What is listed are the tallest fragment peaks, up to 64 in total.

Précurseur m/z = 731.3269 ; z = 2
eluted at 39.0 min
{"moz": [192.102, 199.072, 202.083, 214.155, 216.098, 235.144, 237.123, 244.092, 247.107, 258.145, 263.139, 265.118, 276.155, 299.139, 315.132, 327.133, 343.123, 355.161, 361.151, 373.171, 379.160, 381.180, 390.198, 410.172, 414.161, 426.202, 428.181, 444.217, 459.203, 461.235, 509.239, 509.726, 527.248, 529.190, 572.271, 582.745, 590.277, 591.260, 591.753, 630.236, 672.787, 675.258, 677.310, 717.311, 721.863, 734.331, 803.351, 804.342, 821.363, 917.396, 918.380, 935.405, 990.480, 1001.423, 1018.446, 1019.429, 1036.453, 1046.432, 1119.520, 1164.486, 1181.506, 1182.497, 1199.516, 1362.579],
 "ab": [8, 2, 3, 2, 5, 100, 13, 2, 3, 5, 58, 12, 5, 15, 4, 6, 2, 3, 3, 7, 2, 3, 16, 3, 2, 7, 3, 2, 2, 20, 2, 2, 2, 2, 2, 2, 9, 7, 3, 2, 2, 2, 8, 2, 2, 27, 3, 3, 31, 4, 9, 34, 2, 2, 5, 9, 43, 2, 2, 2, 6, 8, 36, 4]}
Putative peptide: VYYTNSGSEANEK (prob. 0.99)
Error: -1.8 ppm
Intensity explained: 93%
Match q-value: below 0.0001
Source protein: Taurine--pyruvate aminotransferase (tpa, Q5LVM7)
Location: 115-127
Neutral mass: 1460.639 Da
Order not fixed by the main ion series: E12-K13
Fragment ions:
| m/z | ion |
|---|---|
| 235.144 | a2 |
| 263.139 | b2 |
| 1036.453 | y10 |
| 1199.516 | y11 |
| 935.405 | y9 |
| 821.363 | y8 |
| 734.331 | y7 |
| 461.235 | y4 |
| 390.198 | y3 |
| 299.139 | internal YY-28 |
| 237.123 | internal YT-28 |
| 265.118 | internal YT |
| 918.380 | y9-17 |
| 1019.429 | y10-17 |
| 590.277 | y5 |
| 677.310 | y6 |
| 1182.497 | y11-17 |
| 426.202 | b3 |
| 373.171 | y3-17 |
| 591.260 | y11-18^2+ |
| 327.133 | internal YY |
| 1181.506 | y11-18 |
| 258.145 | y2-18 |
| 276.155 | y2 |
| 1018.446 | y10-18 |
| 216.098 | internal TN |
| 315.132 | internal EAN |
| 1362.579 | y12 |
| 917.396 | y9-18 |
| 247.107 | internal YT-18 |
| 803.351 | y8-18 |
| 410.172 | internal YYT-18 |
| 202.083 | internal NS |
| 428.181 | internal YYT |
| 591.753 | y11-17^2+ |
| 361.151 | internal YTN-18 |
| 804.342 | y8-17 |
| 244.092 | internal NE |
| 379.160 | internal YTN |
| 509.726 | y10-18^2+ |
| 1001.423 | b9 |
| 572.271 | y5-18 |
| 717.311 | y7-17 |
| 527.248 | b4 |
| 672.787 | y12-18^2+ |
| 459.203 | y9-18^2+ |
| 509.239 | b4-18 |

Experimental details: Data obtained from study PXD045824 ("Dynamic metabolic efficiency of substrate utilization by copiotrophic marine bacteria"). Organisms in this study: Alteromonas macleodii and Ruegeria pomeroyi DSS-3. The sample: strain: DSS-3; material: cells; medium: acetate. The proteins were cleaved with trypsin. Instrument | Orbitrap Fusion.